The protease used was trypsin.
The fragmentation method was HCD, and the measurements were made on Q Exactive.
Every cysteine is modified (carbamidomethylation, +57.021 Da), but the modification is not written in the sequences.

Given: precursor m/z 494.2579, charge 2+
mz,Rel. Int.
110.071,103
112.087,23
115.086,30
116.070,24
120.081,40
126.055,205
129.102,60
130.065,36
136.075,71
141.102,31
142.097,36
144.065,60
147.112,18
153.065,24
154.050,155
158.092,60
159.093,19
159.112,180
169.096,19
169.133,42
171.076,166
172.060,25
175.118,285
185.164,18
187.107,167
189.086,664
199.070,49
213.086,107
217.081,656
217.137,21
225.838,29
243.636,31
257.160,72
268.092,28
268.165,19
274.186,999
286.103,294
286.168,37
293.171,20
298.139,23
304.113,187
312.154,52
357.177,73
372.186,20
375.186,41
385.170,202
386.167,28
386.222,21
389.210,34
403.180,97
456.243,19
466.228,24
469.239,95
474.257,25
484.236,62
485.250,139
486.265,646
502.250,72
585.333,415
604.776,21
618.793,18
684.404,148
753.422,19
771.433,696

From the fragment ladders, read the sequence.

In neutral form, the 2+ precursor at m/z 494.2579 has a mass of 986.501 Da.

y ladder (C-terminus first), start = water + proton (19.018):
y1 175.118: +156.100 = R
y2 274.186: +99.068 = V
y3 389.210: +115.024 = D
y4 486.265: +97.055 = P
y5 585.333: +99.068 = V
y6 684.404: +99.071 = V
y7 771.433: +87.029 = S
MH+ exceeds the last y ion by 216.08, corresponding to possibly D + T, or E + S

b series, read from the N-terminus, beginning at a proton (1.007):
b2 217.081: +216.074 = possibly D + T, or E + S
b3 304.113: +87.032 = S
b4 403.180: +99.067 = V
b5 502.250: +99.070 = V

So far the sequence reads <gap 216.074>SVVPDVR, with masses in place of the unread parts.

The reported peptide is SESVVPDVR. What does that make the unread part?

216.074 = SE (calculated 216.075)
Calculated mass 986.503 Da; observed 986.501 Da.

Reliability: 0.99
Annotation: Imm-R-NH3 = 112.09, y1-NH3 = 158.09, y1-NH3 iso1 = 159.09, internal SV-CO = 159.11, internal SV-H2O = 169.10, y1 = 175.12, internal SV = 187.11, a2 = 189.09, b2-H2O = 199.07, internal PD = 213.09, b2 = 217.08, y4²⁺ = 243.64, y2-NH3 = 257.16, y2 = 274.19, b3-H2O = 286.10, y5²⁺ = 293.17, b3 = 304.11, internal VPD = 312.15, y3-NH3 = 372.19, a4 = 375.19, b4-H2O = 385.17, y7²⁺ = 386.22, y3 = 389.21, b4 = 403.18, y4-NH3 = 469.24, a5 = 474.26, b5-H2O = 484.24, precursor-H2O²⁺ = 485.25, y4 = 486.27, b5 = 502.25, y5 = 585.33, y6 = 684.40, y7-H2O = 753.42, y7 = 771.43